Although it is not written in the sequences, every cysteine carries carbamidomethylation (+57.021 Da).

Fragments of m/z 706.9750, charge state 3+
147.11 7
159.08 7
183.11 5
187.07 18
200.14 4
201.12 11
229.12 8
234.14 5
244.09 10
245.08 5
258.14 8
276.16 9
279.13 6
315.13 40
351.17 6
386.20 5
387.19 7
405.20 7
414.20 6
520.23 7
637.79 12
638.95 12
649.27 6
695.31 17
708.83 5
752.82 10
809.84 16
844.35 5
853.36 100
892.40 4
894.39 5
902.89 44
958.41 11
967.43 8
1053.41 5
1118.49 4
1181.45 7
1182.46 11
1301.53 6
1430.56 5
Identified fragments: y1 +K (147.11) | y2 +E (276.16) | y3 +E (405.20) | y4 +D (520.23) | y5 +E (649.27) | y8 +GSV (892.40) | y10 +PE (1118.49) | y11^2+ +R (637.79) | y12^2+ +D (695.31) | y13^2+ +D (752.82) | y14^2+ +N (809.84) | y15^2+ +S (853.36) | y16^2+ +V (902.89) | b2 +AD (187.07) | b3 +Q (315.13) | b4 +V (414.20) | y2-18 (258.14) | y3-18 (387.19) | y15-18^2+ (844.35) | y16-17^2+ (894.39) | y17-17^2+ (958.41) | a2 (159.08) | a4 (386.20) | int(VE-28) (201.12) | int(VE) (229.12) | int(DQ) (244.09) | int(ED) (245.08)
Putative peptide: ADQVSNDDRPEGSVEDEEK (0.99)
Mods: none
Chemical formula: C83H131N25O40
Theoretical neutral mass: 2117.8985 Da
Precursor mass error: +2.2 ppm
Intensity explained: 82%
Source protein: Apoptotic chromatin condensation inducer in the nucleus (ACIN1, Q9UKV3)
Neutral mass: 2117.903 Da
Residues whose order the peaks leave open: A1-D2, P10-E11, G12-V14

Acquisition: The specimen is from Homo sapiens. Experimental condition: material: peripheral blood mononuclear cell nuclear extract; treatment: none (nuclear proteome); extract: nuclear extract, FASP digest; method: label-free, SAX fractionation; fraction: SAX pH 3. These are HCD spectra.